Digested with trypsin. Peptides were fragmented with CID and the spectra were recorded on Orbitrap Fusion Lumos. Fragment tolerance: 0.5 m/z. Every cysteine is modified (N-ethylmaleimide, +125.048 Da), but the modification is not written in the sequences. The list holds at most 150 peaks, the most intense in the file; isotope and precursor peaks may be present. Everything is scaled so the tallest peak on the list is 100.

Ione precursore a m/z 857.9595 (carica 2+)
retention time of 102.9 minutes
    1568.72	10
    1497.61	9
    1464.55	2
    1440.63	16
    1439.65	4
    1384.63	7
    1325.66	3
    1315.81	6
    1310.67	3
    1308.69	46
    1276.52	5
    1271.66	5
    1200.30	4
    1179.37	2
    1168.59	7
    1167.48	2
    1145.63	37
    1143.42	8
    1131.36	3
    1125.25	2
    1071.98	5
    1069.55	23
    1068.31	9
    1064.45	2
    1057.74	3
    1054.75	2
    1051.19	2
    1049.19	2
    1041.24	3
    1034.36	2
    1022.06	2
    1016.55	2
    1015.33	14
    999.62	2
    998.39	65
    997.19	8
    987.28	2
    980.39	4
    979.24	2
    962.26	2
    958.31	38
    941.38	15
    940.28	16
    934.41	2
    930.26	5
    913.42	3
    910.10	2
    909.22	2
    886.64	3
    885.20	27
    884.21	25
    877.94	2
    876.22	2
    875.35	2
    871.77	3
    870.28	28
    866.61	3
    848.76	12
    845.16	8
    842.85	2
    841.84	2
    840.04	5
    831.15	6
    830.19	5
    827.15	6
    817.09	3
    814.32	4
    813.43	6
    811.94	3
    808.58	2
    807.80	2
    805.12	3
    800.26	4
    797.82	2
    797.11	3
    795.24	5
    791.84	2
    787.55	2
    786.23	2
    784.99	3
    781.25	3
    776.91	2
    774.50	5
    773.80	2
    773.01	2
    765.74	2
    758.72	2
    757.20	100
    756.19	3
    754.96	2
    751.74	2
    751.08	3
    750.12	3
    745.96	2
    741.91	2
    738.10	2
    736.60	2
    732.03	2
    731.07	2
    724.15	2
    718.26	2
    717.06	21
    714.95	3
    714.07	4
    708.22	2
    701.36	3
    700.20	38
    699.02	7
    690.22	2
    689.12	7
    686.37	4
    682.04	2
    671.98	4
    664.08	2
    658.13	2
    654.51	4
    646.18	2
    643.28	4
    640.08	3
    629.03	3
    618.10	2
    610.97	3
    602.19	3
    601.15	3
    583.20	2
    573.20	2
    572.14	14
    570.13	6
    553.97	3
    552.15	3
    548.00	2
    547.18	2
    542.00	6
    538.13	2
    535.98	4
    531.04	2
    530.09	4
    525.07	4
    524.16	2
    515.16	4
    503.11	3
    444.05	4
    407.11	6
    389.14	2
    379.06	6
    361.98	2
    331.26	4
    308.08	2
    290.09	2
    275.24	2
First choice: YSGVYFGAIGGAGALLAK, 99%
Molecular formula: C81H123N19O22 | Monoisotopic mass: 1713.9090 Da | Backbone bonds with an ion: 13 of 17 | Stretches of unproven order: Y1-V4, G7-A8
Annotated peaks:
- 331.26: y3
- 444.05: y4
- 515.16: y5
- 572.14: y6
- 643.28: y7
- 700.20: y8
- 757.20: y9
- 870.28: y10
- 998.39: y12
- 1145.63: y13
- 1308.69: y14
- 407.11: b4
- 570.13: b5
- 717.06: b6
- 845.16: b8
- 958.31: b9
- 1015.33: b10
- 1143.42: b12
- 1200.30: b13
- 1384.63: b15
- 1497.61: b16
- 1568.72: b17
- 552.15: b5-H2O
- 699.02: b6-H2O
- 756.19: b7-H2O
- 827.15: b8-H2O
- 940.28: b9-H2O
- 542.00: a5
- 689.12: a6
- 848.76: precursor-H2O++
- 573.20: y6 M+1
- 701.36: y8 M+1
- 718.26: b6 M+1